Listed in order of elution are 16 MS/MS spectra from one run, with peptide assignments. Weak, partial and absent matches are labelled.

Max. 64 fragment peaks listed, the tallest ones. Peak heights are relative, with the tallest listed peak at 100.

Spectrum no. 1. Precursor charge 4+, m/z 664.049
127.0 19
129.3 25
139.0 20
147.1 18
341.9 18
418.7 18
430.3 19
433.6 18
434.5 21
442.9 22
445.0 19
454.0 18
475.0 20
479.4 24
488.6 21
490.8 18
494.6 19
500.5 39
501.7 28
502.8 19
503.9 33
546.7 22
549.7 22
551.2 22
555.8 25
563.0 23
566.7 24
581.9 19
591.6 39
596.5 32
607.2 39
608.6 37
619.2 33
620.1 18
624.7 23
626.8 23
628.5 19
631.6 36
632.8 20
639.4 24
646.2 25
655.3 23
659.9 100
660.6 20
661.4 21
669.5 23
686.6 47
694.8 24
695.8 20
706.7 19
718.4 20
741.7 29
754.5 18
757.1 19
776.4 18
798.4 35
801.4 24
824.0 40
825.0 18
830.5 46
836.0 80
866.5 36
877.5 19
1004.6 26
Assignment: LRDDTHQHQEEQEETEKEENK via the M+1 peak
Confidence: 70%
Other candidates: LRDDTHQ(+0.98)HQEEQEETEKEENK (20%); LRDDTHQHQ(+0.98)EEQEETEKEENK (5%)
Either deamidation, or the instrument picked a heavier isotope.
Peak labels for the leading candidate: [(147.1, "y1"), (500.5, "b4"), (503.9, "y8 2+"), (596.5, "y14 3+"), (776.4, "y6"), (798.4, "b19 3+"), (824.0, "b13 2+"), (866.5, "b7"), (877.5, "y7")]

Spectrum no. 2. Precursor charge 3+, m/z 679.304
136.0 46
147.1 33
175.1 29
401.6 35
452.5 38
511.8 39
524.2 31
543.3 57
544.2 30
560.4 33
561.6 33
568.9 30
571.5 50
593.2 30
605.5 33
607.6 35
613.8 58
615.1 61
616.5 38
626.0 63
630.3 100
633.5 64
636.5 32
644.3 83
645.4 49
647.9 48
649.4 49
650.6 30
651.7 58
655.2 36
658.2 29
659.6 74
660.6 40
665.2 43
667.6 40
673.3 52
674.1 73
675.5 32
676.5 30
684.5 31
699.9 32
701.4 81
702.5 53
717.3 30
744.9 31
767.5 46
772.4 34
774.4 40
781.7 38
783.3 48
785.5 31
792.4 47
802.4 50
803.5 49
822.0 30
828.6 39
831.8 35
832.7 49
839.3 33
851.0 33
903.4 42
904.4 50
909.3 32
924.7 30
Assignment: SGYGQHGSSSGQTTGFGQHR
Confidence: 90%
Peak labels: [(136.0, "Imm-Y"), (175.1, "y1"), (630.3, "b6"), (644.3, "y5"), (675.5, "y13 2+"), (701.4, "y6"), (772.4, "y15 2+"), (774.4, "b8"), (802.4, "y7"), (903.4, "y8")]

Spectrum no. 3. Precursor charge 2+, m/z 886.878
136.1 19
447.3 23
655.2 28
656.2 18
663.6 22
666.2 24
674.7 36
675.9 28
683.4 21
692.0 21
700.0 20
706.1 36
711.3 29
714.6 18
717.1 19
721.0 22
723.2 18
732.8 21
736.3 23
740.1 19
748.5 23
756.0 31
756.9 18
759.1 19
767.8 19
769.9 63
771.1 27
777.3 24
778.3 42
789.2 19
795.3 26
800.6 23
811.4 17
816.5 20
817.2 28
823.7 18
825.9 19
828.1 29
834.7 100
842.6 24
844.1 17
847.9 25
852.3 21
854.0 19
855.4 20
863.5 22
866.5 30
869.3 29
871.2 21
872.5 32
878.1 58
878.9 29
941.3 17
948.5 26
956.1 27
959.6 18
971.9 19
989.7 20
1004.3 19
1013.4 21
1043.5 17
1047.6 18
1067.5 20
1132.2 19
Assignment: no peptide assigned

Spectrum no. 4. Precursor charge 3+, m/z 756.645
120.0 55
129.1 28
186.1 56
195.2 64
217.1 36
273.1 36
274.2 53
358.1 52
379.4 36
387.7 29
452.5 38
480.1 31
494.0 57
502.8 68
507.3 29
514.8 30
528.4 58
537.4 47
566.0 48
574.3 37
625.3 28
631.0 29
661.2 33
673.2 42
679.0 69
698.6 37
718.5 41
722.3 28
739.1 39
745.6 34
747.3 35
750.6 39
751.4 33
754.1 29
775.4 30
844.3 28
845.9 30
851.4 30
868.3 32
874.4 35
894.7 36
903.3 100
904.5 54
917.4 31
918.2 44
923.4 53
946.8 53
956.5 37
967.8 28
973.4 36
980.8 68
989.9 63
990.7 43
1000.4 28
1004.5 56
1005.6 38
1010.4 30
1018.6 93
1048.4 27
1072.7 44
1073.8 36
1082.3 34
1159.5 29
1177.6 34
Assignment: GHYESGSGQTSGFGQHESGSGQS
Confidence: 99%
Peak labels: [(120.0, "Imm-F"), (195.2, "b2"), (358.1, "b3"), (452.5, "b9 2+"), (502.8, "b10 2+"), (574.3, "b5"), (625.3, "b19-H2O 3+ or b19-NH3 3+"), (631.0, "b19 3+ or b6"), (718.5, "b7"), (747.3, "y15 2+"), (775.4, "b8"), (903.3, "b9"), (904.5, "b9 isotope"), (917.4, "b18 2+"), (973.4, "y10"), (989.9, "b20 2+"), (1004.5, "b10"), (1005.6, "b10 isotope"), (1082.3, "b22 2+"), (1159.5, "y12-H2O"), (1177.6, "y12")]

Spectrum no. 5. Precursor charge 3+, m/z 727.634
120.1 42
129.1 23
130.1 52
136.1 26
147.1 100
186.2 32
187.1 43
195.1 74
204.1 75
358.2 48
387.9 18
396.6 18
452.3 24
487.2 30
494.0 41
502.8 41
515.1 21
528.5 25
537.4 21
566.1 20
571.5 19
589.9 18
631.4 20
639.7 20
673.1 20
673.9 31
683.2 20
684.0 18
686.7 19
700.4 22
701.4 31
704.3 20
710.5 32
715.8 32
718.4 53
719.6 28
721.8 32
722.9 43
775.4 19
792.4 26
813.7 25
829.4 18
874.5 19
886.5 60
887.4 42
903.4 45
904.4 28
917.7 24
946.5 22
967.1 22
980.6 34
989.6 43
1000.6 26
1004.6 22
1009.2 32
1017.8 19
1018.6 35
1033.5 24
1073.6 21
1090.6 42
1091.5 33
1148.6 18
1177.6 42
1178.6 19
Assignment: GHYESGSGQTSGFGQHESGSGQ
Confidence: 99%
Peak labels: [(120.1, "Imm-F"), (129.1, "y1-H2O"), (136.1, "Imm-Y"), (147.1, "y1"), (186.2, "y2-H2O"), (195.1, "b2"), (204.1, "y2"), (358.2, "b3"), (452.3, "b9 2+"), (487.2, "b4"), (502.8, "b10 2+"), (700.4, "b7-H2O"), (701.4, "y7"), (718.4, "b7"), (721.8, "precursor-H2O 3+"), (775.4, "b8"), (829.4, "y8"), (886.5, "y9"), (887.4, "y9 isotope"), (903.4, "b9"), (904.4, "b9 isotope"), (917.7, "b18 2+"), (980.6, "b20-H2O 2+"), (989.6, "b20 2+"), (1004.6, "b10"), (1033.5, "y10"), (1090.6, "y11"), (1148.6, "b12"), (1177.6, "y12"), (1178.6, "y12 isotope")]

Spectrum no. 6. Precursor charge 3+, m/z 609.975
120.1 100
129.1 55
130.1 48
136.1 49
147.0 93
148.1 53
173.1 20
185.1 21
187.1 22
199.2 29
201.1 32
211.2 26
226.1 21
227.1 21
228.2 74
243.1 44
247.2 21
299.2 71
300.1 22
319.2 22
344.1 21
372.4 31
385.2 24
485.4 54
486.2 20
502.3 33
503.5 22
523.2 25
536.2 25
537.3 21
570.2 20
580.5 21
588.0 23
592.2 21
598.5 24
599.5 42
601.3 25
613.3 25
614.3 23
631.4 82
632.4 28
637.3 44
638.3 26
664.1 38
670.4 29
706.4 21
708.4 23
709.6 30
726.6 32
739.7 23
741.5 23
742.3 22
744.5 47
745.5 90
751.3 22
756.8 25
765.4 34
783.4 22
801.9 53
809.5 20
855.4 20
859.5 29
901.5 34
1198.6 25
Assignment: VQALEEANNDLENKIQ
Confidence: 99%
Peak labels: [(129.1, "y1-H2O"), (147.0, "y1"), (211.2, "b2-NH3"), (228.2, "b2"), (299.2, "b3"), (485.4, "b9 2+"), (502.3, "y4"), (599.5, "b11 2+"), (613.3, "y5-H2O"), (631.4, "y5"), (632.4, "y5 isotope"), (664.1, "b12 2+"), (670.4, "b6"), (741.5, "b7"), (744.5, "y6"), (765.4, "y13 2+"), (855.4, "b8"), (859.5, "y7")]

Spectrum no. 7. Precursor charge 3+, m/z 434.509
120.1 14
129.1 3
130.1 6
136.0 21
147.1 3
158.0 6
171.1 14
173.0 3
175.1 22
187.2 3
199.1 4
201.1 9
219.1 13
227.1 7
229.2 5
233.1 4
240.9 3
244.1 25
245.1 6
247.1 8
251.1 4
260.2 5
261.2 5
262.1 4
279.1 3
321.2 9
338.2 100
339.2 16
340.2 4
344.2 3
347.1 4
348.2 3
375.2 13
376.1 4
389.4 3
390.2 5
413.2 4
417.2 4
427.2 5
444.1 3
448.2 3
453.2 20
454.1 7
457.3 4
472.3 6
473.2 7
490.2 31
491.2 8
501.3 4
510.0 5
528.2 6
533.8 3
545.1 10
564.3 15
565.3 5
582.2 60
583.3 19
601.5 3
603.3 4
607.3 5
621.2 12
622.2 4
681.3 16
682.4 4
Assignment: N(+0.98)MQDMVEDYR
Confidence: 98%
Peak labels: [(136.0, "Imm-Y"), (175.1, "y1"), (219.1, "a2"), (247.1, "b2"), (321.2, "y2-NH3"), (338.2, "y2"), (347.1, "a3"), (375.2, "b3"), (376.1, "b3 isotope"), (453.2, "y3"), (454.1, "y3 isotope"), (473.2, "b4-NH3"), (490.2, "b4"), (491.2, "b4 isotope"), (528.2, "y8 2+"), (564.3, "b9 2+ or y4-H2O"), (582.2, "y4"), (583.3, "y4 isotope"), (621.2, "b5"), (622.2, "b5 isotope"), (681.3, "y5"), (682.4, "y5 isotope")]

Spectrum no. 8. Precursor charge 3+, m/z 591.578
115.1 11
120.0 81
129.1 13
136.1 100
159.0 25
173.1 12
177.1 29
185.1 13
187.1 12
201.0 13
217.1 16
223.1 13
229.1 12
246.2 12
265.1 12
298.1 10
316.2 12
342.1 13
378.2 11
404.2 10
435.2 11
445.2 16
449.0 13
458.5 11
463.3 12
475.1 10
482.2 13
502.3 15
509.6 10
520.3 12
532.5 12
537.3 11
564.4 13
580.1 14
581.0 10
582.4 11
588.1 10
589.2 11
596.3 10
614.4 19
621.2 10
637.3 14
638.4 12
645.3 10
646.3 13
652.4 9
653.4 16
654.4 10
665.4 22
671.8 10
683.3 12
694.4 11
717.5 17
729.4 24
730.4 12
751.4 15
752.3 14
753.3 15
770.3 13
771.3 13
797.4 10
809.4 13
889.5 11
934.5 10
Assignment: GGGGSFGYSYGGGSGGGFSAS
Confidence: 90%
Peak labels: [(115.1, "b2"), (120.0, "Imm-F"), (136.1, "Imm-Y"), (177.1, "y2"), (229.1, "b4"), (298.1, "b5-H2O"), (316.2, "b5"), (445.2, "b6-H2O"), (463.3, "b6"), (520.3, "b7"), (582.4, "y7"), (596.3, "b14 2+"), (653.4, "b16 2+"), (665.4, "b8-H2O"), (683.3, "b8"), (770.3, "b9")]

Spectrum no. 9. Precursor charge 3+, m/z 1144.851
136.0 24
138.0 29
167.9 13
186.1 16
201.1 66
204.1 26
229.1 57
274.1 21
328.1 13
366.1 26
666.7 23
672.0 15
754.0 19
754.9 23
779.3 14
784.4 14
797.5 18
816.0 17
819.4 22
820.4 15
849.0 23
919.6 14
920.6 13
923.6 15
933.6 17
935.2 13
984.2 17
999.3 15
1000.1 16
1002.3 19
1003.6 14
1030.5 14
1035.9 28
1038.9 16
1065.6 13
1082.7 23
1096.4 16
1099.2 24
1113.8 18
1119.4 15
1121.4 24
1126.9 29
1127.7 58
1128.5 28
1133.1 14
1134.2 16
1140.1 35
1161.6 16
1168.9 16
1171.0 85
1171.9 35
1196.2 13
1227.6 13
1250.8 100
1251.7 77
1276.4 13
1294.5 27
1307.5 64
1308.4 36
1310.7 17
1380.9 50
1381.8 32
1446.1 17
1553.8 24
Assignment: EVVTDQFLC(+57.02)SGTQEDESPC(+57.02)KGESGGAVFLER via the M+1 peak
Confidence: 55%
Other candidates: EVVTDQFLC(+57.02)SGTQ(+0.98)EDESPC(+57.02)KGESGGAVFLER (35%); something else (10%)
Either deamidation, or the instrument picked a heavier isotope.
Peak labels for the leading candidate: [(201.1, "a2"), (229.1, "b2"), (328.1, "b3"), (754.0, "y14 2+"), (797.5, "y15 2+"), (819.4, "b7"), (820.4, "b7 isotope"), (919.6, "y17 2+"), (984.2, "y18 2+"), (1121.4, "y11"), (1126.9, "y21 2+"), (1161.6, "y22-H2O 2+ or b10-H2O"), (1171.0, "y22 2+"), (1250.8, "y23 2+"), (1307.5, "y24 2+"), (1380.9, "y25 2+")]

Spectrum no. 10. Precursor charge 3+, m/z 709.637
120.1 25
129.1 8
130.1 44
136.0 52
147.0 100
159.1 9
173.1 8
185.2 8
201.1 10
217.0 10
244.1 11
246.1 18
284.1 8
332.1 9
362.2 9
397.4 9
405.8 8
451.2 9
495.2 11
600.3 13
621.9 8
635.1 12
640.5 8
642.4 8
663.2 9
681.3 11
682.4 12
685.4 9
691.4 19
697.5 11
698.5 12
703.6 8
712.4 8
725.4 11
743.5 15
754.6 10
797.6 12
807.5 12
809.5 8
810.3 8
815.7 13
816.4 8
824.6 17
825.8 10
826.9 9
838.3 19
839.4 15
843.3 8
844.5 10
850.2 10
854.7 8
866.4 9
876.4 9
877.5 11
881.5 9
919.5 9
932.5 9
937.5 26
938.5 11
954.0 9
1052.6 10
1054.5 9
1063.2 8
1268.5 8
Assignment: GNDDHWIVDTDYDTYAVQ
Confidence: 90%
Peak labels: [(129.1, "y1-H2O"), (130.1, "y1-NH3"), (136.0, "Imm-Y"), (147.0, "y1"), (159.1, "Imm-W"), (246.1, "y2"), (635.1, "b11 2+"), (703.6, "precursor-H2O 3+"), (725.4, "b6"), (810.3, "a7"), (824.6, "b14 2+"), (838.3, "b7"), (932.5, "b16-H2O 2+"), (937.5, "b8"), (938.5, "b8 isotope"), (1268.5, "b11")]

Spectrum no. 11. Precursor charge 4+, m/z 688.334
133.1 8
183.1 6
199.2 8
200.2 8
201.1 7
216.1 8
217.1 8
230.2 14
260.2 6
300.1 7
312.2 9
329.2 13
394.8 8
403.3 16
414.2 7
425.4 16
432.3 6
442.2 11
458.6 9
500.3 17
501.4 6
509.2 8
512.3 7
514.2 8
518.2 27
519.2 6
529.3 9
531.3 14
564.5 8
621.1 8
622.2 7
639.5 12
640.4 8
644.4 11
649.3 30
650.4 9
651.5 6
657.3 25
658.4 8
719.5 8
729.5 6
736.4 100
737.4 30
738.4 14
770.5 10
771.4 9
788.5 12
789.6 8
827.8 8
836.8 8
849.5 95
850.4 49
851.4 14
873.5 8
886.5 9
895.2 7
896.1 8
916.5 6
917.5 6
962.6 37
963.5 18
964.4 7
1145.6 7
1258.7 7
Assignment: QAELSQMQTQISETNVILSMDNNR
Confidence: 99%
Peak labels: [(183.1, "b2-NH3"), (200.2, "b2"), (312.2, "b3-NH3"), (329.2, "b3"), (403.3, "y3"), (425.4, "y7 2+ or b4-NH3"), (442.2, "b4"), (500.3, "y4-H2O"), (501.4, "y4-H2O isotope"), (512.3, "b5-NH3"), (518.2, "y4"), (519.2, "y4 isotope"), (529.3, "b5"), (531.3, "y9 2+"), (649.3, "y5"), (650.4, "y5 isotope"), (657.3, "b6"), (658.4, "b6 isotope"), (736.4, "y6"), (737.4, "y6 isotope"), (788.5, "b7"), (789.6, "b7 isotope"), (849.5, "y7"), (850.4, "y7 isotope"), (895.2, "b16 2+"), (916.5, "b8"), (962.6, "y8"), (963.5, "y8 isotope"), (1145.6, "b10")]

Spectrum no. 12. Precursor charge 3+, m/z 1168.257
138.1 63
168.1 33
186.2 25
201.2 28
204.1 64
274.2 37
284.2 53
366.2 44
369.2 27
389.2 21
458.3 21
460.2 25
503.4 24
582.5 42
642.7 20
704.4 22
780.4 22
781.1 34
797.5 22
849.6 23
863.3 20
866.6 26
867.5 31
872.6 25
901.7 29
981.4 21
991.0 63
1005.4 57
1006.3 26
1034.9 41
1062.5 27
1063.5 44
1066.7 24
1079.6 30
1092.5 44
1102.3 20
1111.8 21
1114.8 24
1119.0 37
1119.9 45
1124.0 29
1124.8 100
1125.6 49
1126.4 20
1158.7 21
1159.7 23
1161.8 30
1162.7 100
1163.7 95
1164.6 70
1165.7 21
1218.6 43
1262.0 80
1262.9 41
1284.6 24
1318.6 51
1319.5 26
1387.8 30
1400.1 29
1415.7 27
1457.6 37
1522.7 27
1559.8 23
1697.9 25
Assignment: MPC(+57.02)AEDYLSVVLNQLC(+57.02)VLHEKTPVSDRVTK via the M+1 peak
Confidence: 55%
Other candidates: MPC(+57.02)AEDYLSVVLN(+0.98)QLC(+57.02)VLHEKTPVSDRVTK (25%); something else (20%)
Either deamidation, or the instrument picked a heavier isotope.
Peak labels for the leading candidate: [(201.2, "a2"), (389.2, "b3"), (460.2, "b4"), (503.4, "y4"), (704.4, "b6"), (867.5, "b15 2+"), (901.7, "y8"), (1005.4, "y17 2+"), (1062.5, "y18 2+"), (1119.0, "y19 2+"), (1159.7, "y20-H2O 2+"), (1218.6, "y21 2+"), (1262.0, "y22 2+"), (1318.6, "y23 2+"), (1400.1, "y24 2+"), (1457.6, "y25 2+")]

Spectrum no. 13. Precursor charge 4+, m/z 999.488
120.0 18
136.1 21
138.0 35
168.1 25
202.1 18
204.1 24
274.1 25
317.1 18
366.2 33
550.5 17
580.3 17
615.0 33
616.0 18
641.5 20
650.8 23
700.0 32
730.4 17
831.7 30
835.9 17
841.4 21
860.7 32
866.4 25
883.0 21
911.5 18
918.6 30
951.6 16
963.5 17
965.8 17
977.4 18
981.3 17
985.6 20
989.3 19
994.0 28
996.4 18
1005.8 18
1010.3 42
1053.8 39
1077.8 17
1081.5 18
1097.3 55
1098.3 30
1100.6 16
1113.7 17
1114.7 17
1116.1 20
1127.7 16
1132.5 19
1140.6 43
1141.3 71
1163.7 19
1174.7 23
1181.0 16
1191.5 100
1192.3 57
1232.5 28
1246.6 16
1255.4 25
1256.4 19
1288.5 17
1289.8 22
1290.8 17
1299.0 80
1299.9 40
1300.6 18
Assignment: NSVDELNNNVEAVSQTSSSSFQYMYLLKDLWQKR via the M+1 peak
Confidence: 65%
Other candidates: NSVDELNN(+0.98)NVEAVSQTSSSSFQYMYLLKDLWQKR (5%); NSVDELN(+0.98)NNVEAVSQTSSSSFQYMYLLKDLWQKR (5%); NSVDELNNN(+0.98)VEAVSQTSSSSFQYMYLLKDLWQKR (5%); something else (20%)
Peak labels for the leading candidate: [(120.0, "Imm-F"), (136.1, "Imm-Y"), (202.1, "b2"), (366.2, "y5 2+"), (615.0, "b11 2+"), (700.0, "b13 2+"), (730.4, "y5"), (866.4, "y21 3+"), (1010.3, "y15 2+"), (1053.8, "y16 2+"), (1081.5, "b10-H2O"), (1097.3, "y17 2+"), (1140.6, "y18 2+"), (1191.5, "y19 2+"), (1255.4, "y20 2+"), (1289.8, "y21-H2O 2+"), (1299.0, "y21 2+")]

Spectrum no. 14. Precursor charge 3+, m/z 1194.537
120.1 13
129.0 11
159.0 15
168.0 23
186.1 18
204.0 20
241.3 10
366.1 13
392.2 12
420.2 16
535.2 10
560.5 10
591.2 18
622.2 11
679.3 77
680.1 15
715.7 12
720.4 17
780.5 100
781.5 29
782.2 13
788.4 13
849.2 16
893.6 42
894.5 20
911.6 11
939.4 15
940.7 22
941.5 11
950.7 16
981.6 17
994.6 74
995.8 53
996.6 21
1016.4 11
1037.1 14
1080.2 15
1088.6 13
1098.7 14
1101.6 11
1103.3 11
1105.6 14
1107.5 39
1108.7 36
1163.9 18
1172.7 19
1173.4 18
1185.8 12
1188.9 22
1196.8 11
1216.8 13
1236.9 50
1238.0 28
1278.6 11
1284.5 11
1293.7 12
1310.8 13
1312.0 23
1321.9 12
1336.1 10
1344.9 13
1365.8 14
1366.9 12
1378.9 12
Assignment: GLIDYETFKELCEQECEWEEITITGSDGSTR
Confidence: 90%
Peak labels: [(120.1, "Imm-F"), (159.0, "Imm-W"), (420.2, "y4"), (535.2, "y5"), (622.2, "y6"), (679.3, "y7"), (780.5, "y8"), (781.5, "y8 isotope"), (893.6, "y9"), (894.5, "y9 isotope"), (939.4, "b8"), (994.6, "y10"), (995.8, "y10 isotope"), (1016.4, "b17 2+"), (1107.5, "y11"), (1188.9, "precursor-H2O 3+"), (1196.8, "b10"), (1236.9, "y12"), (1365.8, "y13"), (1366.9, "y13 isotope")]

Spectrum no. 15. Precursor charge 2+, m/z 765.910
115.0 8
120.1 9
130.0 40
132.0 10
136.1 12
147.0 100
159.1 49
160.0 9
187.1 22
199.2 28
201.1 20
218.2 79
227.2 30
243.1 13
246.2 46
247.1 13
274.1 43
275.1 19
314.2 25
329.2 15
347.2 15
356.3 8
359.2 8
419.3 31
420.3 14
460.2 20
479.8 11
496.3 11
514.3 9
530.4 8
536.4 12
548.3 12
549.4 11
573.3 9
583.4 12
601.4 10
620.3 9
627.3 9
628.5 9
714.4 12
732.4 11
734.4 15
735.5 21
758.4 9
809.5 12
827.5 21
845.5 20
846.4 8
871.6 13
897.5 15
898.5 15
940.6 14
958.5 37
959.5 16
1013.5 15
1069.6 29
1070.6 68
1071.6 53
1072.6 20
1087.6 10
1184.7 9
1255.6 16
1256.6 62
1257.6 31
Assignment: LISPESTVMLLEAQ
Confidence: 99%
Peak labels: [(147.0, "y1"), (199.2, "a2"), (201.1, "y2-NH3"), (218.2, "y2"), (227.2, "b2"), (314.2, "b3"), (329.2, "y3-H2O"), (347.2, "y3"), (460.2, "y4"), (573.3, "y5"), (627.3, "b6"), (809.5, "b8-H2O"), (827.5, "b8"), (940.6, "b9-H2O"), (958.5, "b9"), (959.5, "b9 isotope"), (1184.7, "b11")]

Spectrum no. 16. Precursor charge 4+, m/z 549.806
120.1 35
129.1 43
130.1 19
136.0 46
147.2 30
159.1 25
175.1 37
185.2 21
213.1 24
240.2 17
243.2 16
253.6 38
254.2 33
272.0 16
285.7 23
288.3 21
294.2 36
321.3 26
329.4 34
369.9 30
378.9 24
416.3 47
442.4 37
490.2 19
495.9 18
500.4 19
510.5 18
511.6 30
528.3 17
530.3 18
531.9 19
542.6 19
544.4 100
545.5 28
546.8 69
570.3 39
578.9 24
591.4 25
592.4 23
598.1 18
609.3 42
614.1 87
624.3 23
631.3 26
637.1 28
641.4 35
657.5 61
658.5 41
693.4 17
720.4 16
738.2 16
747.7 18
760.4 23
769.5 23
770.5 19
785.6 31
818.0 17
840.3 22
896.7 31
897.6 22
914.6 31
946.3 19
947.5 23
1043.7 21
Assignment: LSQIQAQISALEEQLQQIR
Confidence: 99%
Peak labels: [(175.1, "y1"), (288.3, "y2"), (329.4, "y5 2+ or b3"), (416.3, "y3"), (442.4, "b4"), (544.4, "y4"), (545.5, "y4 isotope"), (570.3, "b5"), (578.9, "y9 2+"), (641.4, "b6"), (657.5, "y5"), (769.5, "b7"), (785.6, "y6"), (818.0, "b15-H2O 2+"), (914.6, "y7"), (946.3, "b17-H2O 2+"), (1043.7, "y8")]

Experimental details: Organism(s): Homo sapiens. Recorded for this sample: material: neuron-derived exosomes from blood plasma; clinical group: Parkinson disease; extract: L1CAM immunocapture, S-trap tryptic digest. Proteins were cut into peptides with trypsin. Precursors were fragmented using HCD; instrument: Orbitrap Fusion. Fragment m/z values are accurate only to about 0.5.